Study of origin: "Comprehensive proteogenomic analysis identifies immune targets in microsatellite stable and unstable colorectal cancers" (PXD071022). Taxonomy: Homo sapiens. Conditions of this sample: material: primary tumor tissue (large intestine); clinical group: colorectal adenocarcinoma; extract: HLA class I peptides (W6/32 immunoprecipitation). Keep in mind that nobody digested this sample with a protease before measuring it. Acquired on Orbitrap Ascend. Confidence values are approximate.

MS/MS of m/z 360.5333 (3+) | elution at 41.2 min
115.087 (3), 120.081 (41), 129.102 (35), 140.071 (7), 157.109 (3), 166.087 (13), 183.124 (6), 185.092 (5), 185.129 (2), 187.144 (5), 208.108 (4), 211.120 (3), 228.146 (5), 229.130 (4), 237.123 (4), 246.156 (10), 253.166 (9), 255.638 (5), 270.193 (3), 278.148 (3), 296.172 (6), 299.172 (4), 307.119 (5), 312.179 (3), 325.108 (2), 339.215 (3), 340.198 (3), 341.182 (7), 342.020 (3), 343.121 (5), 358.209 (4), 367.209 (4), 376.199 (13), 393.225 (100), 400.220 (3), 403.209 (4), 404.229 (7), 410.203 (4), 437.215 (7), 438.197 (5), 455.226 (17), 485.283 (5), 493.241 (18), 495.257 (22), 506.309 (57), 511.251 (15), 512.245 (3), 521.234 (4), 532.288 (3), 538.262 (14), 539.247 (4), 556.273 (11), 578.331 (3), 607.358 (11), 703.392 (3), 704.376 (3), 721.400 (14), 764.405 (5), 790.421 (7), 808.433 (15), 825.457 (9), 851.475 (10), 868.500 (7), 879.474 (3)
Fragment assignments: y_1 +F = 166.09, y_2 +A = 237.12, y_3 +R = 393.23, y_4 +L = 506.31, y_5 +T = 607.36, y_6 +N = 721.40, y_3-NH3 = 376.20, y_6-H2O = 703.39, y_6-NH3 = 704.38, b_3-H2O = 341.18, b_4-H2O = 455.23, b_5-H2O = 556.27, b_7-H2O = 825.46, int. RA = 228.15, int. LR = 270.19, int. NTLR = 485.28, imm. F = 120.08
Peptide call: ETKNTLRAF
ID confidence: 99%
Share of listed intensity explained: 51%
Cleavages seen: 6 of 8
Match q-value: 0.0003
From protein: DNA mismatch repair protein Msh6 (MSH6, P52701)
Taxon: Homo sapiens
Order not shown by the fragments: E1-K3